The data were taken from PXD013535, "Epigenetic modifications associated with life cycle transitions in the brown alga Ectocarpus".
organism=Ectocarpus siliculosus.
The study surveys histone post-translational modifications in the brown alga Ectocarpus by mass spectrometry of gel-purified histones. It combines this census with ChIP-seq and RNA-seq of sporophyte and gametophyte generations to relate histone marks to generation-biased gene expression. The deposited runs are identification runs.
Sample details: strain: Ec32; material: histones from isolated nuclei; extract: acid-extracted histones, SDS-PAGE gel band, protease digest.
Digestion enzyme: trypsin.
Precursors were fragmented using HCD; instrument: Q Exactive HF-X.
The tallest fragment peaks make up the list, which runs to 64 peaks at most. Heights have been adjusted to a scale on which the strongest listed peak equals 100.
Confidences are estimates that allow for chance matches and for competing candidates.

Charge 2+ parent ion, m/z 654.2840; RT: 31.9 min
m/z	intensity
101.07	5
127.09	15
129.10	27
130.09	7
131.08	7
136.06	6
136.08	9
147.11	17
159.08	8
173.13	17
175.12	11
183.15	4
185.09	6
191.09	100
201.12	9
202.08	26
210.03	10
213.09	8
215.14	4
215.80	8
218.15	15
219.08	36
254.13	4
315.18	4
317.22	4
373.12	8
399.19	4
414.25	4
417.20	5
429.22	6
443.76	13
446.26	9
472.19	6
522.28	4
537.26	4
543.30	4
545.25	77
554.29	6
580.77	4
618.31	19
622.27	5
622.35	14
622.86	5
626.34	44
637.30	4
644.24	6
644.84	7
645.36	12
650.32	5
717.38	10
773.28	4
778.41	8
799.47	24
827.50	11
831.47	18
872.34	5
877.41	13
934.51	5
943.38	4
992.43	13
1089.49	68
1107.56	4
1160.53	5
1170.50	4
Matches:
1) M(ox)APDC(cam)VGDEVAK 0.99
PTMs: oxidation on M1 and carbamidomethylation on C5; Monoisotopic mass: 1306.5533 Da; Source protein: Phosphoglycerate kinase (Esi_0151_0005, D8LFP9); Residues: 137-148; Species: Ectocarpus siliculosus; Order not shown by the fragments: G7-D8
Ion assignments:
101.07	5	?
127.09	15	?
129.10	27	y1-H2O
130.09	7	y1-NH3
131.08	7	?
136.06	6	?
136.08	9	?
147.11	17	y1
159.08	8	?
173.13	17	?
175.12	11	?
183.15	4	?
185.09	6	int PD-CO
191.09	100	a2
201.12	9	y2-NH3
202.08	26	?
210.03	10	?
213.09	8	int PD
215.14	4	?
215.80	8	?
218.15	15	y2
219.08	36	b2
254.13	4	?
315.18	4	?
317.22	4	y3
373.12	8	int PDC(cam)
399.19	4	?
414.25	4	?
417.20	5	?
429.22	6	?
443.76	13	?
446.26	9	y4
472.19	6	int PDC(cam)V
522.28	4	?
537.26	4	?
543.30	4	?
545.25	77	y10 2+
554.29	6	?
580.77	4	y11 2+
618.31	19	y6
622.27	5	?
622.35	14	?
622.86	5	?
626.34	44	?
637.30	4	?
644.24	6	int PDC(cam)VGD
644.84	7	?
645.36	12	?
650.32	5	?
717.38	10	y7
773.28	4	?
778.41	8	?
799.47	24	?
827.50	11	?
831.47	18	?
872.34	5	?
877.41	13	y8
934.51	5	?
943.38	4	?
992.43	13	y9
1089.49	68	y10
1107.56	4	?
1160.53	5	y11
1170.50	4	?